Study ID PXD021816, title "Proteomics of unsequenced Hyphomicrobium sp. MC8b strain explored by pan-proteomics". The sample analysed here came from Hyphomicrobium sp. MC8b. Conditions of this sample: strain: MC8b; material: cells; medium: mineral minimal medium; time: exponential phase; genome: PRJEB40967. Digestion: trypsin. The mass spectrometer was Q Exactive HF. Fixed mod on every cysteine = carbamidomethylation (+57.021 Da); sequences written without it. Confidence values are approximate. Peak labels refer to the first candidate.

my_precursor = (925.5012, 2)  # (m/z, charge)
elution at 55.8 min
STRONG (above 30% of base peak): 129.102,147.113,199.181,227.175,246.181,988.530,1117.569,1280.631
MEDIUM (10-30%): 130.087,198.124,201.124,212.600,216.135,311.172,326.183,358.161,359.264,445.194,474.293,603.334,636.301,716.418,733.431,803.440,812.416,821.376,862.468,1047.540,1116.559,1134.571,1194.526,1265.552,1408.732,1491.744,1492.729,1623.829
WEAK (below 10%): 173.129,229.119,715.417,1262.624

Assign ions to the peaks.
129.102: y1-H2O; 130.087: y1-NH3; 147.113: y1; 173.129: SL-CO internal; 198.124: SK-H2O internal; 199.181: a2; 201.124: SL internal; 216.135: SK internal; 227.175: b2; 229.119: DI internal; 246.181: y2; 358.161: LED internal; 359.264: y3; 445.194: SLED internal; 474.293: y4; 603.334: y5; 715.417: b7-H2O; 716.418: y6; 733.431: b7; 803.440: y7; 812.416: y15^2+; 862.468: b8; 988.530: y9; 1047.540: b10; 1116.559: b11-H2O; 1117.569: y10; 1134.571: b11; 1262.624: y11-H2O; 1280.631: y11; 1408.732: y12; 1491.744: b14; 1623.829: y15

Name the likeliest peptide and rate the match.
1. LLAGSKYEGQSLEDIVK (99%)